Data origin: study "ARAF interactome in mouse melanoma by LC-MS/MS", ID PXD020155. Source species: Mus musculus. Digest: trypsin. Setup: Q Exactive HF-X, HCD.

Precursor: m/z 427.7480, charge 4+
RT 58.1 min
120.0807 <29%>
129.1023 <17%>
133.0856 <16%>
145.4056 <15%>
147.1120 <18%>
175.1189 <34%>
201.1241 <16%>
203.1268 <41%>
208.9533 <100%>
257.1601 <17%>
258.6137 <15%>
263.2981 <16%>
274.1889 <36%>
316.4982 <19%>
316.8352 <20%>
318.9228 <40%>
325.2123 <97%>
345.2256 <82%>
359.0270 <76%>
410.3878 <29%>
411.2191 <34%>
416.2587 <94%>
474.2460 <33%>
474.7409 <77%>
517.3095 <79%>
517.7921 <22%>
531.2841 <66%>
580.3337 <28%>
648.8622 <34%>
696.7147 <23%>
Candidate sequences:
* QALVHMRELLTAAVR [0.99]
Mods: none
Intensity explained: 47%
Backbone bonds with an ion: 7 of 14
Precursor neutral mass: 1706.963 Da
Residues whose order the peaks leave open: Q1-V4, M6-L10
Peak labels:
120.0807 <29%> [unassigned]
129.1023 <17%> [unassigned]
133.0856 <16%> [unassigned]
145.4056 <15%> [unassigned]
147.1120 <18%> [unassigned]
175.1189 <34%> [y1+]
201.1241 <16%> [unassigned]
203.1268 <41%> [unassigned]
208.9533 <100%> [unassigned]
257.1601 <17%> [y2-NH3+]
258.6137 <15%> [unassigned]
263.2981 <16%> [unassigned]
274.1889 <36%> [y2+]
316.4982 <19%> [unassigned]
316.8352 <20%> [unassigned]
318.9228 <40%> [unassigned]
325.2123 <97%> [unassigned]
345.2256 <82%> [y3+]
359.0270 <76%> [unassigned]
410.3878 <29%> [unassigned]
411.2191 <34%> [unassigned]
416.2587 <94%> [y4+]
474.2460 <33%> [b8-H2O++]
474.7409 <77%> [b8-NH3++]
517.3095 <79%> [y5+]
517.7921 <22%> [unassigned]
531.2841 <66%> [b9-NH3++]
580.3337 <28%> [y10++]
648.8622 <34%> [y11++]
696.7147 <23%> [unassigned]